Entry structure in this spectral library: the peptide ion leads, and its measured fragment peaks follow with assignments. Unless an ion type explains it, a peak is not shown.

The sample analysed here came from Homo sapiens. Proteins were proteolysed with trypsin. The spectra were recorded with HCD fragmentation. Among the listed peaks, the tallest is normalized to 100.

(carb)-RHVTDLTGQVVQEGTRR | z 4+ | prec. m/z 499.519
175.119: I = 23 <y1>
186.087: I = 13 <int(GQ)>
201.123: I = 9 <int(VT)>
228.135: I = 13 <int(QV)>
269.149: I = 9 <b4²⁺>
285.156: I = 9 <int(GQV)>
287.136: I = 8 <int(TGQ)>
317.656: I = 15 <b5-H2O²⁺>
320.145: I = 12 <b2-NH3>
326.661: I = 67 <b5²⁺>
337.175: I = 30 <b2>
423.233: I = 32 <y7²⁺>
424.723: I = 11 <b7-H2O²⁺>
436.242: I = 13 <b3>
472.261: I = 8 <y4-NH3>
472.766: I = 36 <y8²⁺>
489.289: I = 9 <y4>
536.798: I = 20 <y9²⁺>
556.794: I = 13 <y10-NH3²⁺>
565.308: I = 100 <y10²⁺>
615.831: I = 87 <y11²⁺>
635.290: I = 24 <b5-NH3>
652.317: I = 77 <b5>
672.372: I = 22 <y12²⁺>
729.363: I = 15 <y6-NH3>
729.889: I = 30 <y13²⁺>
780.413: I = 9 <y14²⁺>
828.435: I = 20 <y7-NH3>
Probability: 0.99

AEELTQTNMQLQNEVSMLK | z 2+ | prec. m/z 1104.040
173.093: I = 13 <a2>
201.087: I = 51 <b2>
215.139: I = 9 <int(LT)>
230.114: I = 8 <int(TQ)>
259.094: I = 7 <int(EE)>
260.197: I = 11 <y2>
330.130: I = 51 <b3>
430.192: I = 7 <int(NEVS)>
443.215: I = 13 <b4>
478.269: I = 69 <y4>
544.260: I = 12 <b5>
577.339: I = 25 <y5>
706.386: I = 9 <y6>
773.373: I = 8 <b7>
820.423: I = 52 <y7>
948.483: I = 53 <y8>
1018.458: I = 11 <b9>
1061.566: I = 85 <y9>
1172.603: I = 9 <y10-NH3>
1189.625: I = 63 <y10>
1320.670: I = 55 <y11>
1434.708: I = 80 <y12>
1518.726: I = 13 <y13-NH3>
1535.763: I = 100 <y13>
1646.776: I = 12 <y14-NH3>
1663.808: I = 29 <y14>
Probability: 0.99

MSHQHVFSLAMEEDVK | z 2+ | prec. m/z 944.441
110.071: I = 30 <Imm-H>
129.102: I = 20 <y1-H2O>
130.086: I = 16 <y1-NH3>
147.113: I = 34 <y1>
228.170: I = 9 <y2-H2O>
246.181: I = 73 <y2>
261.090: I = 9 <int(ME)>
266.124: I = 41 <int(HQ)>
338.128: I = 27 <b3-H2O>
353.156: I = 10 <int(SHQ)>
356.141: I = 40 <b3>
361.208: I = 27 <y3>
374.118: I = 11 <int(EED)>
456.203: I = 9 <a4>
466.187: I = 9 <b4-H2O>
484.197: I = 64 <b4>
490.252: I = 27 <y4>
505.160: I = 16 <int(MEED)>
534.258: I = 10 <b9²⁺>
569.777: I = 33 <b10²⁺>
593.261: I = 29 <a5>
603.244: I = 9 <b5-H2O>
619.293: I = 24 <y5>
621.254: I = 64 <b5>
635.297: I = 12 <b11²⁺>
692.329: I = 25 <a6>
699.820: I = 14 <b12²⁺>
702.315: I = 11 <b6-H2O>
720.324: I = 87 <b6>
750.333: I = 33 <y6>
757.868: I = 9 <y13-H2O²⁺>
758.370: I = 10 <y13-H2O²⁺ isotope>
821.369: I = 39 <y7>
821.851: I = 46 <b14²⁺>
835.403: I = 48 <y14²⁺>
867.392: I = 35 <b7>
871.385: I = 11 <b15²⁺>
878.918: I = 9 <y15²⁺>
934.454: I = 18 <y8>
935.436: I = 37 <precursor-H2O²⁺>
954.428: I = 11 <b8>
1021.487: I = 45 <y9>
1049.497: I = 24 <b9-H2O>
1067.505: I = 17 <b9>
1138.545: I = 36 <b10>
1168.554: I = 100 <y10>
1267.624: I = 59 <y11>
1269.594: I = 25 <b11>
1398.625: I = 12 <b12>
1404.682: I = 79 <y12>
1515.720: I = 14 <y13-NH3>
1527.675: I = 8 <b13>
1532.738: I = 16 <y13>
1642.699: I = 29 <b14>
Probability: 0.99